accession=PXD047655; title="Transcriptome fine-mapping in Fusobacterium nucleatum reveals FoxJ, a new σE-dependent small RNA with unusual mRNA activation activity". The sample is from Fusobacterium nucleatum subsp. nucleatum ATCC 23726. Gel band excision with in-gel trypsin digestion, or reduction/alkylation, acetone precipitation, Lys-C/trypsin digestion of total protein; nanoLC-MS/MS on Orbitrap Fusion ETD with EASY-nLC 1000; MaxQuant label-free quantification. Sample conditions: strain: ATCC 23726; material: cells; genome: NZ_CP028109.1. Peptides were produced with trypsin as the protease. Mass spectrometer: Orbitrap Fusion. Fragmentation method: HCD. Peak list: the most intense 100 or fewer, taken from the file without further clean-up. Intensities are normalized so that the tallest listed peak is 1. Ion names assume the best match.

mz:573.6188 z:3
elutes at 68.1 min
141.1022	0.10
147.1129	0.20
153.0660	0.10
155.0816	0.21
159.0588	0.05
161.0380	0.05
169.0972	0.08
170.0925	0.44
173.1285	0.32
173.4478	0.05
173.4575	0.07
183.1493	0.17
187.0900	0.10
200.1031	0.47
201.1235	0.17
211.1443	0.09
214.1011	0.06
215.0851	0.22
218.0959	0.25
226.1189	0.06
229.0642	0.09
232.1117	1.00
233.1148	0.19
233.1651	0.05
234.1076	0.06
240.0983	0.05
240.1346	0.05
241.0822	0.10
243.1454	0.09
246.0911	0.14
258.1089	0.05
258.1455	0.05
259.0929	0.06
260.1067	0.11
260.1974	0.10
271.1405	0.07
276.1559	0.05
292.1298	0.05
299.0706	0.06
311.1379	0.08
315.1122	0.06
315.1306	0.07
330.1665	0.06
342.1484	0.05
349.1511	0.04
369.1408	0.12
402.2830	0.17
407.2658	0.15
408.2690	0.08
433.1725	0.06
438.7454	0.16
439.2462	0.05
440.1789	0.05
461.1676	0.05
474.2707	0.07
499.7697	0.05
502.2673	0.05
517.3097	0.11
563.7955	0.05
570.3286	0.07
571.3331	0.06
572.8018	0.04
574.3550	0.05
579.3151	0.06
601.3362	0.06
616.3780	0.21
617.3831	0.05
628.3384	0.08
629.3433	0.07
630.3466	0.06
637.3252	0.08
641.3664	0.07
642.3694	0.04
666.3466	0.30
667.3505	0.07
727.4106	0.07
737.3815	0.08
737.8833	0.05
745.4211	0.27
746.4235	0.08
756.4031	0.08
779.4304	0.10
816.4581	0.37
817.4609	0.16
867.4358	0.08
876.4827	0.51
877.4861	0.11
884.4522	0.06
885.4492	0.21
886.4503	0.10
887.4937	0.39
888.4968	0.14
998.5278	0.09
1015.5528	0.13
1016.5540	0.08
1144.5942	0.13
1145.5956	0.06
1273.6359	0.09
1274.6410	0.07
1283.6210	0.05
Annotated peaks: y1 at 147.1129, y3 at 402.2830, y4 at 517.3097, y5 at 616.3780, y6 at 745.4211, y7 at 816.4581, y8 at 887.4937, y9 at 1015.5528, y10 at 1144.5942, y11 at 1273.6359, y11^2+ at 637.3252, y13^2+ at 737.3815, b2 at 246.0911, y6-18 at 727.4106, y9-17 at 998.5278, y9-17^2+ at 499.7697, y10-18^2+ at 563.7955, b2-17 at 229.0642, b3-18 at 315.1122, a2 at 218.0959, SIE internal at 330.1665, y5 isotope at 617.3831, y13^2+ isotope at 737.8833, y6 isotope at 746.4235, y7 isotope at 817.4609, y8 isotope at 888.4968, y9 isotope at 1016.5540, y10 isotope at 1145.5956, y11 isotope at 1274.6410
Best hit: NMSIEEQAAEVDRVK
Estimated probability: 99%
Formula: C70H119N21O27S
Calculated mass: 1717.8305 Da
Share of listed intensity explained: 31%
Cleavages seen: 11 of 14
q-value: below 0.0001
Protein: Inosine-5'-monophosphate dehydrogenase (guaB, D5RBF8)
Species: Fusobacterium nucleatum
Observed mass: 1717.835 Da
Order taken from the database: N1-M2, S3-I4, R13-V14
Probable second peptide in the scan: AGAAPISGFVEK/2 at m/z 573.81, with b3 at 200.1031, b4 at 271.1405, y2 at 276.1559, y5 at 579.3151, y6 at 666.3466, y7 at 779.4304, y8 at 876.4827